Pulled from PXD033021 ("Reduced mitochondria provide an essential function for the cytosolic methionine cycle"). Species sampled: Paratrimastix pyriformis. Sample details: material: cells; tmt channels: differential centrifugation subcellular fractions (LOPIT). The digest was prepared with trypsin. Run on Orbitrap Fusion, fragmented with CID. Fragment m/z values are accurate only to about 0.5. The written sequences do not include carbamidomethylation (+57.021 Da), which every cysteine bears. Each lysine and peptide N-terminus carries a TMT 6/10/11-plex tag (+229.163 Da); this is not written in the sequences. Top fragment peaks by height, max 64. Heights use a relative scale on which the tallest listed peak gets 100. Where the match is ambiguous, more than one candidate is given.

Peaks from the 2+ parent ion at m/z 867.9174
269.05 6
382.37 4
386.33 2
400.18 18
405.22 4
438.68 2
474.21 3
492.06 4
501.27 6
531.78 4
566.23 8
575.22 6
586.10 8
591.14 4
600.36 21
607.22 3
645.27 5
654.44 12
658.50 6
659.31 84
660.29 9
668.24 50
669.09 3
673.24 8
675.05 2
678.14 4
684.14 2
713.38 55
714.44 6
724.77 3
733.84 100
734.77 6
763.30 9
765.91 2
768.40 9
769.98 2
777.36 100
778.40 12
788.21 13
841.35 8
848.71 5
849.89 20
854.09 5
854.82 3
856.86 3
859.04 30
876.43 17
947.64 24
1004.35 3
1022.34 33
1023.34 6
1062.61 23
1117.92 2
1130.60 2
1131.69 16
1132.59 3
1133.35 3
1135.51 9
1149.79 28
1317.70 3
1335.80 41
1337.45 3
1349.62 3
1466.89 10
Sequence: GVDVIYADSWMSY
Match confidence: very high, 99%
Elemental formula: C77[13C]4H116N15[15N]O24S | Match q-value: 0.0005 | Protein: ornithine carbamoyltransferase (PAPYR_1385, A0ABQ8UXT3) | Position in protein: 219-231 | Taxon: Paratrimastix pyriformis | Precursor neutral mass: 1733.820 Da
Assignments:
* 713.38 = b5
* 1335.80 = b10
* 1022.34 = y8
* 859.04 = precursor-H2O++
* 1149.79 = b9
* 947.64 = b7
* 1062.61 = b8
* 600.36 = b4
* 400.18 = y3
* 876.43 = b6
* 1131.69 = b9-H2O
* 788.21 = y6
* 1466.89 = b11
* 1135.51 = y9
* 841.35 = y7-H2O
* 586.10 = y4
* 673.24 = y5
* 1023.34 = y8 13C
* 714.44 = b5 13C
* 269.05 = y2
* 501.27 = b3
* 1132.59 = b9-H2O 13C
* 1349.62 = y11
* 1004.35 = y8-H2O
* 1317.70 = b10-H2O
* 386.33 = b2